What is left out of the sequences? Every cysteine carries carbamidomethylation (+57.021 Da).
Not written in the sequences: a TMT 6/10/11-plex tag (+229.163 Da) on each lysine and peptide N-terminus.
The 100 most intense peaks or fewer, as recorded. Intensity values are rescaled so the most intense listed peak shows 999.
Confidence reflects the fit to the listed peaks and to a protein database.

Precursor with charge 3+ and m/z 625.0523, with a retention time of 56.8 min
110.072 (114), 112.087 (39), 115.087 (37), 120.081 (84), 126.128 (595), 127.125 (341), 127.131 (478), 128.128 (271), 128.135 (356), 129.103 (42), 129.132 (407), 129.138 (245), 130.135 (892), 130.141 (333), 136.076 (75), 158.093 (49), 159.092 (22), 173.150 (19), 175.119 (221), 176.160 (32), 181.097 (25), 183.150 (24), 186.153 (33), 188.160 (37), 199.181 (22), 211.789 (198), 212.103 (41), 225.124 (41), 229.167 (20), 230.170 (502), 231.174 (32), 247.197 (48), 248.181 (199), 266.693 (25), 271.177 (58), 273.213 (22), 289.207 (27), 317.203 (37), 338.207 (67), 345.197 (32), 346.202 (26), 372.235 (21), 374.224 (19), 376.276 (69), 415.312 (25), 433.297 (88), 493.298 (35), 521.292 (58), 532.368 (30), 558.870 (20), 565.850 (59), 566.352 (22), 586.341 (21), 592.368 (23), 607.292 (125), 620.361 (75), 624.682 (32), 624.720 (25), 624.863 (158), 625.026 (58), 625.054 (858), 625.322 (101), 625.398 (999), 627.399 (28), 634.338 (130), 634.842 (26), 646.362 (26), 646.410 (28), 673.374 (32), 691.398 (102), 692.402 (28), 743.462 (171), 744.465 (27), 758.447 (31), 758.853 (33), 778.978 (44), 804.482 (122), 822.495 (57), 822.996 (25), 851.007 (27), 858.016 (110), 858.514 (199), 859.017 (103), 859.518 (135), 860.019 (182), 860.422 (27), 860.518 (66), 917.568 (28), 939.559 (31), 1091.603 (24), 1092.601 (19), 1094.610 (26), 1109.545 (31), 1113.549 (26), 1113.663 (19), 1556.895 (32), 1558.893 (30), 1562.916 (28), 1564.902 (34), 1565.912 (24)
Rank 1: SGFVALIGRPNVGK - confident, 99%
PTMs: only the fixed ones
Theoretical neutral mass: 1872.1351 Da
Error: -0.0 ppm
Explained intensity: 59%
Bond coverage: 12 of 13
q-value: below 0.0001
Annotated peaks:
* 376.276 = y1
* 433.297 = y2
* 532.368 = y3
* 646.410 = y4
* 743.462 = y5
* 372.235 = y5++
* 627.399 = y10++
* 778.978 = y13++
* 317.203 = b1
* 374.224 = b2
* 521.292 = b3
* 620.361 = b4
* 691.398 = b5
* 804.482 = b6
* 917.568 = b7
* 565.850 = b9++
* 939.559 = y7-NH3
* 1113.663 = b9-NH3
* 289.207 = a1
* 493.298 = a3
* 592.368 = a4
* 625.054 = prec+++
* 112.087 = imm R-NH3
* 120.081 = imm F
* 230.170 = intact tag
* 126.128 = reporter
* 127.125 = reporter
* 127.131 = reporter
* 128.128 = reporter
* 128.135 = reporter
* 129.132 = reporter
* 129.138 = reporter
* 130.135 = reporter
* 130.141 = reporter
* 231.174 = intact tag isotope
* 566.352 = b9++ isotope
* 692.402 = b5 isotope
* 744.465 = y5 isotope

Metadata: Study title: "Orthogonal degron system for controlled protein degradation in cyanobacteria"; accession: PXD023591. Origin (species): Synechococcus elongatus PCC 7942 = FACHB-805. Acetone precipitation, TFE-assisted reduction/alkylation, trypsin/LysC digestion, C18 StageTip cleanup, TMT labelling and pooling; nanoLC C18 125-min gradient on Q Exactive HF-X, top-15 HCD DDA. Recorded for this sample: strain: PCC 7942; method: TMT labelling, nanoLC-MS/MS Q Exactive HF-X, HCD DDA; mixed conditions: uninduced, 2 h induced, 4 h induced degron system (3 replicates each). The peptides result from digestion with trypsin.